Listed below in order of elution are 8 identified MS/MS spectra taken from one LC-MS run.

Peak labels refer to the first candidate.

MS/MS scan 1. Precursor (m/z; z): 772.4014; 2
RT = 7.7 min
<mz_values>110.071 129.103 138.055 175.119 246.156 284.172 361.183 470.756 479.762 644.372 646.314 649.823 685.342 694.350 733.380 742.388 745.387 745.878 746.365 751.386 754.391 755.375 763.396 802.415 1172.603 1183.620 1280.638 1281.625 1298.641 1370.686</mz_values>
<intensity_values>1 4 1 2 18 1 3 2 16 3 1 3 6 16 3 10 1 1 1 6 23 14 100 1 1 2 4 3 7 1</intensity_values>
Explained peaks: 175.119 y1 +R, 246.156 y2 +A, 361.183 y3 +D, 646.314 y6 +GVE, 802.415 y7 +R, 479.762 y8 2+ +R, 742.388 b7, 1183.620 b11, 1298.641 b12 +D, 649.823 b12 2+, 685.342 b13 2+ +A, 470.756 y8-H2O 2+, 1280.638 b12-H2O, 1281.625 b12-NH3, 763.396 precursor-H2O 2+
Candidates:
1) IAQASDRRGVEDAR, fairly confident
PTMs: none | Calculated mass: 1542.7863 Da | Mass error: +1.3 ppm | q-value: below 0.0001 | From protein: Phenylalanine--tRNA ligase alpha subunit (pheS, B2UP39)

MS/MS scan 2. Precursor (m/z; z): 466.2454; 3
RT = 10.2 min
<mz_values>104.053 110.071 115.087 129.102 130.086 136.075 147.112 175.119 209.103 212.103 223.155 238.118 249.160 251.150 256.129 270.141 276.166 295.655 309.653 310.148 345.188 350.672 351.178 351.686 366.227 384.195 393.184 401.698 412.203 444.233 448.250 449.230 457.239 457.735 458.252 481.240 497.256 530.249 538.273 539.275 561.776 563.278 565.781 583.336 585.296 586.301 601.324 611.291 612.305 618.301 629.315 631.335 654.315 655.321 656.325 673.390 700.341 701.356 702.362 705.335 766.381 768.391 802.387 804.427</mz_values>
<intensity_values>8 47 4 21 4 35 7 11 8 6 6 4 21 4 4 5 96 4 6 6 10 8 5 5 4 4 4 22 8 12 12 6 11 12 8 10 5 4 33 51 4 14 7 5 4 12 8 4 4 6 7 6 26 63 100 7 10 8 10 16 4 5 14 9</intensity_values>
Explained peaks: 147.112 y1 +K, 631.335 y6, 768.391 y7 +H, 530.249 b5, 629.315 b6 +V, 766.381 b7 +H, 412.203 b8 2+ +G, 497.256 b10 2+ +IG, 561.776 b11 2+ +E, 129.102 y1-H2O, 130.086 y1-NH3, 601.324 a6, 104.053 M immonium, 110.071 H immonium
Candidates:
1) RGAMNVHGIGEQK, fairly confident
PTMs: none | Calculated mass: 1395.7041 Da | Mass error: +7.3 ppm | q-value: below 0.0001 | From protein: ATP-dependent DNA helicase RecQ (Amuc_1710, B2UMH2)

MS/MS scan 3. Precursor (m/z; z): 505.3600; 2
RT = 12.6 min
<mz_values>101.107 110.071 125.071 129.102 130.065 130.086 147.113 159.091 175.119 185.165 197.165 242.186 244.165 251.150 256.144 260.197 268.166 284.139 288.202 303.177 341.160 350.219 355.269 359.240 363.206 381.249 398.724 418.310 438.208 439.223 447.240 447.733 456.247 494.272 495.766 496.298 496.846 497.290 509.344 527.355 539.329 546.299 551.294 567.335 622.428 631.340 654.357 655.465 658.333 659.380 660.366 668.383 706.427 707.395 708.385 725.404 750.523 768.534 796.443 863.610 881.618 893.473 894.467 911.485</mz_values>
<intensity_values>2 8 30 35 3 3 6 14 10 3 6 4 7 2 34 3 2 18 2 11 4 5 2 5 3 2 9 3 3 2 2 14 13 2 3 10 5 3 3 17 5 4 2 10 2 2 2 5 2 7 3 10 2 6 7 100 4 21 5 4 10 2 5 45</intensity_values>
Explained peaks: 147.113 y1 +K, 260.197 y2 +L, 527.355 y5 +PGI, 768.534 y7 +LK, 881.618 y8 +I, 242.186 b2 +KI, 355.269 b3 +L, 750.523 b7, 863.610 b8 +L, 129.102 y1-H2O, 130.086 y1-NH3, 101.107 a1, 496.846 precursor-NH3 2+
Candidates:
1) KILKPGILK, fairly confident
PTMs: none | Calculated mass: 1008.7059 Da | Mass error: -0.5 ppm | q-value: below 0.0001 | From protein: Xaa-Pro aminopeptidase (Amuc_1106, B2UR47)

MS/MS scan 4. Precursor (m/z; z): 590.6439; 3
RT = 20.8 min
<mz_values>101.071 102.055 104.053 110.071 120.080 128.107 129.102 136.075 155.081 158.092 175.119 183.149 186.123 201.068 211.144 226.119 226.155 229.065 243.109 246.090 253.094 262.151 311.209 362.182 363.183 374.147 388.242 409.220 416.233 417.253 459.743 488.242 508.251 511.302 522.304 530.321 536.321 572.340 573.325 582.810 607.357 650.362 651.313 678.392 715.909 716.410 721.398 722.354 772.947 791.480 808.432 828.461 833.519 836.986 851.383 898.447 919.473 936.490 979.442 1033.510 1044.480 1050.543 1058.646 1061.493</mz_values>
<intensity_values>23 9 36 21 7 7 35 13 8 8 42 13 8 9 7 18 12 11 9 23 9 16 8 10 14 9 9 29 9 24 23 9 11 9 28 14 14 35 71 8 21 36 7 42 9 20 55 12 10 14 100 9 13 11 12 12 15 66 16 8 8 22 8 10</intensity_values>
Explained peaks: 536.321 y5, 607.357 y6 +A, 678.392 y7 +A, 791.480 y8 +I, 488.242 b5, 651.313 b6 +Y, 722.354 b7 +A, 851.383 b8 +E, 979.442 b9 +Q, 129.102 y1-H2O, 101.071 Q immonium, 102.055 E immonium, 120.080 F immonium, 136.075 Y immonium
Candidates:
1) SGKSQYAEQIAAGFGKK, fairly confident
PTMs: none | Calculated mass: 1768.9108 Da | Mass error: -0.5 ppm | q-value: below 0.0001 | From protein: Adenosylcobinamide kinase (Amuc_1678, B2UM52)
Looks chimeric with: MNQSAQLFSR, 2+, precursor 591.29. Ions: 175.119 y1, 246.090 b2, 262.151 y2, 374.147 b3, 409.220 y3, 522.304 y4, 650.362 y5, 721.398 y6, 808.432 y7, 936.490 y8

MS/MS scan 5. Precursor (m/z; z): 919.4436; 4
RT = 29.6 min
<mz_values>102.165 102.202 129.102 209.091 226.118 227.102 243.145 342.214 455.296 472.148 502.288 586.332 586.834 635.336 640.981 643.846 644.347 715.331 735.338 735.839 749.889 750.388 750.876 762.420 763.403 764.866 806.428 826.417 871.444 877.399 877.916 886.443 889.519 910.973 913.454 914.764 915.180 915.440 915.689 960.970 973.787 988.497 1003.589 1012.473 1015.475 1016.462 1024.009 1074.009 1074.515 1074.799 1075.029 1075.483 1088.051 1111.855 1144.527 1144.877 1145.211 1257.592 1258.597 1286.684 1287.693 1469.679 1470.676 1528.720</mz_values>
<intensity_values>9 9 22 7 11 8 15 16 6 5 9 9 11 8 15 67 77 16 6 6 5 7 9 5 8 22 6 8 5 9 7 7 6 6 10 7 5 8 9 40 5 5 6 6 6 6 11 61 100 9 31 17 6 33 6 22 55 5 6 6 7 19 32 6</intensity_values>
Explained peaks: 826.417 y14 2+, 960.970 y17 2+ +PGD, 640.981 y17 3+, 1074.009 y19 2+ +PE, 973.787 y26 3+, 1111.855 y30 3+, 1144.877 y31 3+ +V, 243.145 b2 +NK, 342.214 b3 +V, 455.296 b4 +L, 715.331 b13 2+, 1528.720 b14 +V, 764.866 b14 2+, 877.916 b16 2+ +PE, 1012.473 b19 2+ +PGD, 1258.597 y23-NH3 2+, 226.118 b2-NH3, 915.180 precursor-NH3 4+, 1074.515 y19 2+ isotope, 1145.211 y31 3+ isotope
Candidates:
1) NKVLADDDRDESAVPEPGDEDLLASAEYRELSR, fairly confident
PTMs: none | Calculated mass: 3673.7344 Da | Mass error: +3.0 ppm | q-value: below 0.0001 | From protein: Chromosome partition protein Smc (Amuc_0706, B2UQ08)

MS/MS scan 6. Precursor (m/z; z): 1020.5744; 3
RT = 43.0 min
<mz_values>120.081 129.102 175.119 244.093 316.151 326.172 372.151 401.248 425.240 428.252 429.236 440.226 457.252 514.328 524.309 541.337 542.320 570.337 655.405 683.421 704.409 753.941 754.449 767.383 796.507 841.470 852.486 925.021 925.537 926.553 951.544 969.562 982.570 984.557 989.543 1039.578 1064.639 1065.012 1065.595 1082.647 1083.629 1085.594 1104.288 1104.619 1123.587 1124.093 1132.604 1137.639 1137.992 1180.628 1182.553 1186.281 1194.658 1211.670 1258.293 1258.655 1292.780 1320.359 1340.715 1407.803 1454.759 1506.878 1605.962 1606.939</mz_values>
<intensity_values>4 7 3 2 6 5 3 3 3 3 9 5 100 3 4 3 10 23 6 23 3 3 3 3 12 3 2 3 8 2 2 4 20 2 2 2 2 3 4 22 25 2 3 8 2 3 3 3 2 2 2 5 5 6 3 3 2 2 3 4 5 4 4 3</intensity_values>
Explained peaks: 175.119 y1 +R, 457.252 y4 +PAN, 570.337 y5 +I, 683.421 y6 +I, 796.507 y7 +I, 925.537 y8 +E, 982.570 y9 +G, 1083.629 y10 +T, 1211.670 y11 +Q, 1340.715 y12 +E, 1454.759 y13 +N, 989.543 y18 2+, 316.151 b3 +LSD, 429.236 b4 +I, 542.320 b5 +L, 655.405 b6 +L, 841.470 b8 +GE, 969.562 b9 +K, 1082.647 b10 +I, 1292.780 b12 +PL, 1407.803 b13 +D, 704.409 b13 2+, 1506.878 b14 +V, 753.941 b14 2+, 1605.962 b15 +V, 925.021 b17 2+ +NE, 1039.578 b19 2+ +QT, 1132.604 b21 2+ +GE, 440.226 y4-NH3, 1065.595 y10-H2O, 1194.658 y11-NH3, 524.309 b5-H2O, 951.544 b9-H2O, 1064.639 b10-H2O, 1123.587 b21-H2O 2+, 1124.093 b21-NH3 2+, 1180.628 b22-NH3 2+, 514.328 a5, 244.093 internal-NE, 326.172 internal-PLD, 372.151 internal-NEQ, 425.240 internal-PLDV, 428.252 internal-LGEK, 754.449 b14 2+ isotope
Candidates:
1) LSDILLGEKIPLDVVNEQTGEIIIPANR, confident
PTMs: none | Calculated mass: 3058.6914 Da | Mass error: +3.3 ppm | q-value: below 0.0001 | From protein: DNA-directed RNA polymerase subunit beta (rpoB, B2UQY2)

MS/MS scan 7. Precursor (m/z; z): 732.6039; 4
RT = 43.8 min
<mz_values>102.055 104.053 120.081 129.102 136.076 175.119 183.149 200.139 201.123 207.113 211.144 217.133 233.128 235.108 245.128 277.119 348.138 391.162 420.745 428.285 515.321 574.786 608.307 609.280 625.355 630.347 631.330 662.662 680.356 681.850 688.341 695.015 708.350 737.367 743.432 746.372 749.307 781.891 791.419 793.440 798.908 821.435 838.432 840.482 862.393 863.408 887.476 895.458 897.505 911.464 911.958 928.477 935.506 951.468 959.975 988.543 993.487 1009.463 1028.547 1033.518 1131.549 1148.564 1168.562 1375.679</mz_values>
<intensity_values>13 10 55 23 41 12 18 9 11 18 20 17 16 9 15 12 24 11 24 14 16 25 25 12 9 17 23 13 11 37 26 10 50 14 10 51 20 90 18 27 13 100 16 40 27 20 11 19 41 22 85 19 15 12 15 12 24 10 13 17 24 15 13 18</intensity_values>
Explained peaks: 175.119 y1 +R, 791.419 y7, 928.477 y8 +H, 1148.564 y10 +GY, 574.786 y10 2+, 631.330 y11 2+ +L, 681.850 y12 2+ +T, 746.372 y13 2+ +E, 781.891 y14 2+ +A, 838.432 y15 2+ +L, 895.458 y16 2+ +N, 959.975 y17 2+ +E, 1033.518 y18 2+ +F, 235.108 b2 +YA, 749.307 b7, 862.393 b8 +L, 1009.463 b9 +F, 737.367 y13-H2O 2+, 951.468 y17-NH3 2+, 207.113 a2, 277.119 internal-FE, 391.162 internal-FEN, 102.055 E immonium, 104.053 M immonium, 120.081 F immonium, 136.076 Y immonium
Candidates:
1) YAGEEQALFENLAETLGYHANKTAMR, confident
PTMs: none | Calculated mass: 2926.3920 Da | Mass error: -1.9 ppm | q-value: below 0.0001 | From protein: DUF2851 family protein (Amuc_1121, B2UR62)
Looks chimeric with: GRTMYVIPFCMGPLDSPLAK, 3+, precursor 732.71. Ions: 428.285 y4, 515.321 y5, 609.280 b5, 630.347 y6, 708.350 b6, 743.432 y7, 821.435 b7, 840.482 y8, 897.505 y9, 1028.547 y10, 1131.549 y11, 1168.562 b10, 1375.679 y13

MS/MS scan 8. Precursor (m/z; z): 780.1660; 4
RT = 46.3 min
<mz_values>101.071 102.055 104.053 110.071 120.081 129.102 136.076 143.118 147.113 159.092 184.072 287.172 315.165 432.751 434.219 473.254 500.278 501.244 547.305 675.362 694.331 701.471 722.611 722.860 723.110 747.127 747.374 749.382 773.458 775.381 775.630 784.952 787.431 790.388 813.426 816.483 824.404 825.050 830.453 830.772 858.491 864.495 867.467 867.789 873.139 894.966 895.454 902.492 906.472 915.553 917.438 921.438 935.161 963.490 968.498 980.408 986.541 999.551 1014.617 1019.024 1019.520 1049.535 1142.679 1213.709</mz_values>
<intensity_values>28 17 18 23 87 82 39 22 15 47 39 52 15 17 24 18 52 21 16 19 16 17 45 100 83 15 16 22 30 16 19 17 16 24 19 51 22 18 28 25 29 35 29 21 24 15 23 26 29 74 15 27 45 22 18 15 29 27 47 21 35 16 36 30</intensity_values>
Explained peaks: 147.113 y1 +K, 816.483 y7, 915.553 y8 +V, 1014.617 y9 +V, 1142.679 y10 +Q, 1213.709 y11 +A, 784.952 y15 2+, 858.491 y16 2+ +F, 787.431 y23 3+, 830.453 y24 3+ +E, 873.139 y25 3+ +Q, 935.161 y26 3+ +W, 315.165 b4, 501.244 b5 +W, 775.381 b15 2+, 917.438 b18 2+ +GLN, 129.102 y1-H2O, 184.072 b3-H2O, 287.172 a4, 473.254 a5, 101.071 Q immonium, 102.055 E immonium, 120.081 F immonium, 159.092 W immonium
Candidates:
1) GSGLWQESAGDKSVFGLNAAQVVDVVDKLK, fairly confident
PTMs: none | Calculated mass: 3116.6142 Da | Mass error: +6.6 ppm | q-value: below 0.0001 | From protein: Biosynthetic arginine decarboxylase (speA, B2UM33)
Looks chimeric with: MPHGEELDAVTFYKTLYAKMDQLGMAR, 4+, precursor 779.63. Ions: 434.219 y4, 547.305 y5, 675.362 y6, 790.388 y7

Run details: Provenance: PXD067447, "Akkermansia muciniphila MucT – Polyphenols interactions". Taxonomy: Akkermansia muciniphila ATCC BAA-835. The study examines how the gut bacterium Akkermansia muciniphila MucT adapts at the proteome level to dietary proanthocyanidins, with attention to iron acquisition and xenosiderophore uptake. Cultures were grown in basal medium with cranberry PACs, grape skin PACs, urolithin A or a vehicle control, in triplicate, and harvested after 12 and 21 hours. Experimental condition: strain: MucT (ATCC BAA-835); material: cells; medium: basal medium; treatment: vehicle control; time: 21 h. Proteolytic enzyme: trypsin. Instrument: Orbitrap Exploris 480 (fragmentation by HCD).